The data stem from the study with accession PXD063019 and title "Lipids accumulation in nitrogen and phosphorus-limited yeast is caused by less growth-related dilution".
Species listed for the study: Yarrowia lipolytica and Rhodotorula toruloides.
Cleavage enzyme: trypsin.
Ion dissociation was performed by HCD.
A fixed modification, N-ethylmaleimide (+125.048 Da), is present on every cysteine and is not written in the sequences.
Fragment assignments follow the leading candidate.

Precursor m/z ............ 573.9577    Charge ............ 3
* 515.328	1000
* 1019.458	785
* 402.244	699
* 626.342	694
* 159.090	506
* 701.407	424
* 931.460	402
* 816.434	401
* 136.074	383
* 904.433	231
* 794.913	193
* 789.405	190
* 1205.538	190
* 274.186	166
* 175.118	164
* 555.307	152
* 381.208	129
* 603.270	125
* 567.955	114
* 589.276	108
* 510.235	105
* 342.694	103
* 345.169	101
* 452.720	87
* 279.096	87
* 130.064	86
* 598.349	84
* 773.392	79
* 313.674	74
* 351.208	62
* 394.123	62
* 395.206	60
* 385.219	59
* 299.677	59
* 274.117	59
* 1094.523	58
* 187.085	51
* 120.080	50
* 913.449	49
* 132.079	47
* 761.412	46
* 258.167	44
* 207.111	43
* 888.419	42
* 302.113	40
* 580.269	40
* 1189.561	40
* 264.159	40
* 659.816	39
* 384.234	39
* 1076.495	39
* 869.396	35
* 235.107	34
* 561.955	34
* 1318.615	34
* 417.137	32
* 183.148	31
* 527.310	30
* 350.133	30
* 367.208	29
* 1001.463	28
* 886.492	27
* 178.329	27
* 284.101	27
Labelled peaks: y1 +R (175.12) | y2 +V (274.19) | y3 +Q (402.24) | y4 +L (515.33) | y4 2+ (258.17) | y5 +W (701.41) | y5 2+ (351.21) | y6 +D (816.43) | y7 +D (931.46) | y8 +Y (1094.52) | y13 2+ (794.91) | b3 +MGR (345.17) | b5 +PL (555.31) | b6 +A (626.34) | b6 2+ (313.67) | b7 +Y (789.41) | b7 2+ (395.21) | b8 +D (904.43) | b8 2+ (452.72) | b9 +D (1019.46) | b9 2+ (510.24) | b10 +W (1205.54) | b10 2+ (603.27) | b11 +L (1318.62) | b11 2+ (659.82) | y3-H2O (384.23) | y3-NH3 (385.22) | y5-NH3 2+ (342.69) | y7-H2O (913.45) | a5 (527.31) | a6 (598.35) | a7 (761.41) | precursor-H2O 3+ (567.96) | internal-AY-CO (207.11) | internal-AY (235.11) | internal-DW-CO (274.12) | internal-YD (279.10) | internal-DW (302.11) | internal-AYD (350.13) | internal-YDD (394.12) | internal-DDW (417.14) | imm. Y (136.07) | imm. W (159.09)
Proposed peptides:
1. MGRPLAYDDWLQVR - 99%
Formula: C77H118N22O21S | Monoisotopic mass: 1718.8563 Da | Intensity explained: 89% | Cleavages seen: 11 of 13